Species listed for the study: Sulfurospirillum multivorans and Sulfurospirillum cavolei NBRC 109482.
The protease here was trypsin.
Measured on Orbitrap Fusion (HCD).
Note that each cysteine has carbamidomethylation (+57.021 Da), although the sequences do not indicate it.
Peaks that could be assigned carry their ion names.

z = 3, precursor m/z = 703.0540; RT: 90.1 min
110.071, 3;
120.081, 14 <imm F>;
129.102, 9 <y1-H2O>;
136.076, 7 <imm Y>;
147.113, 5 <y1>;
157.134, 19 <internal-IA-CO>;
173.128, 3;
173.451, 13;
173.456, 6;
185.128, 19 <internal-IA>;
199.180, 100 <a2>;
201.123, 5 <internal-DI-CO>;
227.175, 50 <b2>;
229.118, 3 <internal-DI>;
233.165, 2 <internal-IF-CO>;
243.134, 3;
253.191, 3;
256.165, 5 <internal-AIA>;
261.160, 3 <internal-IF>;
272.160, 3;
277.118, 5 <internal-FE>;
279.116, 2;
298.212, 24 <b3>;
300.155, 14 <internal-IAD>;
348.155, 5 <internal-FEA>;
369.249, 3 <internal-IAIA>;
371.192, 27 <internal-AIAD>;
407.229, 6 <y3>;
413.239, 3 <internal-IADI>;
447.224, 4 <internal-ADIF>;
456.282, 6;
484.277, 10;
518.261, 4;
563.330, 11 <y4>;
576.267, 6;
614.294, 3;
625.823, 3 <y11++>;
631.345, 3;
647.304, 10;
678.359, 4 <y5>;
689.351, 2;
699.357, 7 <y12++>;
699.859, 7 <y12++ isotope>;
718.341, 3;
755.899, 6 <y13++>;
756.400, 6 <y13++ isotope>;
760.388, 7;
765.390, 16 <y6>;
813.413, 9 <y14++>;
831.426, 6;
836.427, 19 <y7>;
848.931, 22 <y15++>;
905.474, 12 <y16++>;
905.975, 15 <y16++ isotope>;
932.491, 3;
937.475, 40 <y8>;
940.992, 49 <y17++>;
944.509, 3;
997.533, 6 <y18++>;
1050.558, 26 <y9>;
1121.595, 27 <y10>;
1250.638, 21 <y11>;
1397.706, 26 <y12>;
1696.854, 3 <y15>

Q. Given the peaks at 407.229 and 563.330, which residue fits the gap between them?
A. The residue mass of arginine (R) is 156.101, which matches the gap of 156.101.

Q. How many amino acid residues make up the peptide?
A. It contains 19 residues.

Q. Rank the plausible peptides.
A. IIAIADIFEALTASDRPYK
Certainty: probable, 95%

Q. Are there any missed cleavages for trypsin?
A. No site was missed.

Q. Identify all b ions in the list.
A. b2 and b3.